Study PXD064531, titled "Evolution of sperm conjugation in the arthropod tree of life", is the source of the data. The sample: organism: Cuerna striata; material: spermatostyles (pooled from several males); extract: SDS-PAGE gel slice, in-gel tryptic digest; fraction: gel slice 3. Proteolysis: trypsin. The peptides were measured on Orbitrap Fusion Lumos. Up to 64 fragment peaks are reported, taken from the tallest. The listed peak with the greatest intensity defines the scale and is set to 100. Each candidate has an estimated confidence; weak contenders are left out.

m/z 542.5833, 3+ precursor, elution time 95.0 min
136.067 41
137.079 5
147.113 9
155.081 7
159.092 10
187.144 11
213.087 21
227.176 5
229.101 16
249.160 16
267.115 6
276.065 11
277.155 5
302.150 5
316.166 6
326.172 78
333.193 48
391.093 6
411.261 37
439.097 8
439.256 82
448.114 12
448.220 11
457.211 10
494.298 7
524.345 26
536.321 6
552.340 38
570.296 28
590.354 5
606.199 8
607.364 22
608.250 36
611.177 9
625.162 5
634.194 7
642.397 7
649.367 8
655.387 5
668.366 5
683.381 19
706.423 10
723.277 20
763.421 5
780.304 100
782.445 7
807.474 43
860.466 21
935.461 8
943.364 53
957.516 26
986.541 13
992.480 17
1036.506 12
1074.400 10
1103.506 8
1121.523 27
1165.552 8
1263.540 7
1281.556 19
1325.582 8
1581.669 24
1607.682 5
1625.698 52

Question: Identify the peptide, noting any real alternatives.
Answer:
1) IPDLIMYGDC[Carbamidomethyl]DWK (prob. 99%)

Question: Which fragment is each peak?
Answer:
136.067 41 none
137.079 5 none
147.113 9 y1
155.081 7 none
159.092 10 Imm-W
187.144 11 none
213.087 21 int PD
227.176 5 int LI
229.101 16 none
249.160 16 none
267.115 6 none
276.065 11 int DC[Carbamidomethyl]
277.155 5 none
302.150 5 none
316.166 6 y2-NH3
326.172 78 b3
333.193 48 y2
391.093 6 int DC[Carbamidomethyl]D
411.261 37 a4
439.097 8 none
439.256 82 b4
448.114 12 int GDC[Carbamidomethyl]D
448.220 11 y3
457.211 10 none
494.298 7 none
524.345 26 a5
536.321 6 none
552.340 38 b5
570.296 28 int PDLIM
590.354 5 none
606.199 8 none
607.364 22 none
608.250 36 y4
611.177 9 none
625.162 5 none
634.194 7 none
642.397 7 none
649.367 8 none
655.387 5 a6
668.366 5 none
683.381 19 b6
706.423 10 none
723.277 20 y5
763.421 5 none
780.304 100 y6
782.445 7 none
807.474 43 none
860.466 21 none
935.461 8 none
943.364 53 y7
957.516 26 none
986.541 13 none
992.480 17 none
1036.506 12 none
1074.400 10 y8
1103.506 8 none
1121.523 27 none
1165.552 8 none
1263.540 7 none
1281.556 19 none
1325.582 8 none
1581.669 24 none
1607.682 5 none
1625.698 52 none

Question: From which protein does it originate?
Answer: Cytosol aminopeptidase (g.25466, A0A1B6F785, Cuerna arida), residues 199 to 211.